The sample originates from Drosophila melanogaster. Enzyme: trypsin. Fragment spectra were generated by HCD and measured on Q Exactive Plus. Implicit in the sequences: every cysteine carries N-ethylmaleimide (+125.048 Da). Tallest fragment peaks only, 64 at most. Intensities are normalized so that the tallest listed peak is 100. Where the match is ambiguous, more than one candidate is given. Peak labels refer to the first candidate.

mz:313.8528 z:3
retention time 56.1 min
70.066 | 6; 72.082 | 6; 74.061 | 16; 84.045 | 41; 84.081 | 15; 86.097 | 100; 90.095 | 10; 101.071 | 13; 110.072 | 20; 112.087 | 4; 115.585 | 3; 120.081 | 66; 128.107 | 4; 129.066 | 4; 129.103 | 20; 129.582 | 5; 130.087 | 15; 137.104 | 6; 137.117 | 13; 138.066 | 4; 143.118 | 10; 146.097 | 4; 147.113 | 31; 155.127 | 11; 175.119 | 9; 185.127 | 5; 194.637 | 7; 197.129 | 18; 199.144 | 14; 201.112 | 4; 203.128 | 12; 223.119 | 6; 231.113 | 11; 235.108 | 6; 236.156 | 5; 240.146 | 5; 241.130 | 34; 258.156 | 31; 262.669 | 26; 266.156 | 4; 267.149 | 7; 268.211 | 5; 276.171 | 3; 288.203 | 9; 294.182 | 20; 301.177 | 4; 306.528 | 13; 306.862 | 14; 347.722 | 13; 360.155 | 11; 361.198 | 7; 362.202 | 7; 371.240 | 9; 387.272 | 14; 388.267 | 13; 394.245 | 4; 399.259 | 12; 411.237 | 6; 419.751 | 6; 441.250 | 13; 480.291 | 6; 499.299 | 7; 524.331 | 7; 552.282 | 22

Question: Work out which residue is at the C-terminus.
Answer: Lysine (K).

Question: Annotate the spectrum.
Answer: 147.113 y1 +K; 74.061 y1++; 294.182 y2 +F; 441.250 y3 +F; 419.751 y6++ +RLQ; 258.156 b2 +TR; 129.582 b2++; 371.240 b3 +L; 499.299 b4 +Q; 129.103 y1-H2O; 130.087 y1-NH3; 276.171 y2-H2O; 552.282 y4-NH3; 411.237 y6-NH3++; 240.146 b2-H2O; 241.130 b2-NH3; 84.045 imm Q-NH3; 84.081 imm K-NH3; 86.097 imm L/I; 101.071 imm Q; 112.087 imm R-NH3; 120.081 imm F

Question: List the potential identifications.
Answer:
1. TRLQFFK - near certain

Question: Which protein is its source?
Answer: Syndapin, isoform C (Synd, A0A0B4KH28), residues 237 to 243.